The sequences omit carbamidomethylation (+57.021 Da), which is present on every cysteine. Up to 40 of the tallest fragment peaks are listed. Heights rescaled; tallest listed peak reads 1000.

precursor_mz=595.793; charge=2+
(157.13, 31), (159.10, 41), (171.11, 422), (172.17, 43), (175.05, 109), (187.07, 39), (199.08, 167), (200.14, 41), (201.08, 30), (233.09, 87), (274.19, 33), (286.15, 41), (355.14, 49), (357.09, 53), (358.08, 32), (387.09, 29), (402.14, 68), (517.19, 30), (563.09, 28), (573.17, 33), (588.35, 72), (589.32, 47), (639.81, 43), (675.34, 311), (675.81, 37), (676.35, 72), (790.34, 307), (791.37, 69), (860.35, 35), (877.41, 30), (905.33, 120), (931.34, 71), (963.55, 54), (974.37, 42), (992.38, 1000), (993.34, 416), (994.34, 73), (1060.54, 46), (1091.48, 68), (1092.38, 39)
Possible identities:
- VVSDDSWQVR, 0.99
Modifications: none
Chemical formula: C51H79N15O18
Backbone bonds with an ion: 9 of 9
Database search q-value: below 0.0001
Protein: Putative signal transduction protein with Nacht domain (Tery_2632, Q111J7)
Species: Trichodesmium erythraeum
Order not fixed by the main ion series: none
Identified fragments: y(1)-H2O 157.13; imm W 159.10; a(2) 171.11; y(1) 175.05; b(2) 199.08; y(2) 274.19; b(3) 286.15; y(3) 402.14; y(4) 588.35; y(5) 675.34; y(6) 790.34; y(6) isotope 791.37; y(7) 905.33; y(8)-H2O 974.37; y(8) 992.38; y(8) isotope 993.34; y(9) 1091.48; y(9) isotope 1092.38

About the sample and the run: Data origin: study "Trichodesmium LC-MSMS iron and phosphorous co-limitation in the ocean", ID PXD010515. The sample was obtained from Trichodesmium erythraeum IMS101. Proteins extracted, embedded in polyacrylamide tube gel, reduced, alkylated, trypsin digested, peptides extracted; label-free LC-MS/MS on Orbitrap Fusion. The sample: strain: IMS101. The proteins underwent trypsin digestion. Source instrument: Orbitrap Fusion. Expect fragment mass errors of up to 0.5 m/z.